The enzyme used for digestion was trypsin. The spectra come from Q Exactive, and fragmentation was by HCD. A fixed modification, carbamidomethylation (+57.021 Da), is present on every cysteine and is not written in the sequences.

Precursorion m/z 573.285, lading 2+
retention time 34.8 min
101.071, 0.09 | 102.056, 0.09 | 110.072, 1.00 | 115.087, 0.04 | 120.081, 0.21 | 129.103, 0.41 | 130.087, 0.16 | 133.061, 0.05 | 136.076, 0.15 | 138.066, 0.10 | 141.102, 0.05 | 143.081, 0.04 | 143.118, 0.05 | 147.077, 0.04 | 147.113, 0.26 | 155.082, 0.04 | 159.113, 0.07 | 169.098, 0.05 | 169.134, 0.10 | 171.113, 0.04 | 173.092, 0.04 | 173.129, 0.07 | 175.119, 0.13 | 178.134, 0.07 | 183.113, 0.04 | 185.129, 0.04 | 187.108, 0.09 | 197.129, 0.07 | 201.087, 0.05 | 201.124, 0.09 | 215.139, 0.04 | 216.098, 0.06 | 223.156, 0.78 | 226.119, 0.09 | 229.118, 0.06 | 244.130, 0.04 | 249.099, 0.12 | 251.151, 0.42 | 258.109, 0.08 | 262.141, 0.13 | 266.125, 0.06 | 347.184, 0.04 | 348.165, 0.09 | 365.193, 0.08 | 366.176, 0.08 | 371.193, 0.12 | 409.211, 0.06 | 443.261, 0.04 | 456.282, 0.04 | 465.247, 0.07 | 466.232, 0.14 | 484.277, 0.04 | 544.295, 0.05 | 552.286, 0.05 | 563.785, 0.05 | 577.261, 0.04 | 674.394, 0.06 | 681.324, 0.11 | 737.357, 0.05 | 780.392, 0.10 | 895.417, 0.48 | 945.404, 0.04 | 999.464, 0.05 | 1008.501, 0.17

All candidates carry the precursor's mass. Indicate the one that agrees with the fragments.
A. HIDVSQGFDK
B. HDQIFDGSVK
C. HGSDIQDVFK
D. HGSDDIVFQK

A
Series b and y, matched ions: 13 for A, 3 for B, 3 for C and 3 for D.

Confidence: 0.99
Explained peaks: {"101.071": "immonium Q", "110.072": "immonium H", "120.081": "immonium F", "129.103": "y1-H2O", "130.087": "y1-NH3", "147.113": "y1", "159.113": "int. VS-CO", "169.098": "int. VS-H2O", "187.108": "int. VS", "201.124": "int. ID-CO", "216.098": "int. SQ", "223.156": "a2", "229.118": "int. ID", "244.130": "y2-H2O", "251.151": "b2", "262.141": "y2", "348.165": "b3-H2O", "366.176": "b3", "409.211": "y3", "465.247": "b4", "466.232": "y4", "577.261": "y5-NH3", "681.324": "y6", "737.357": "b7", "780.392": "y7", "895.417": "y8", "999.464": "b9", "1008.501": "y9"}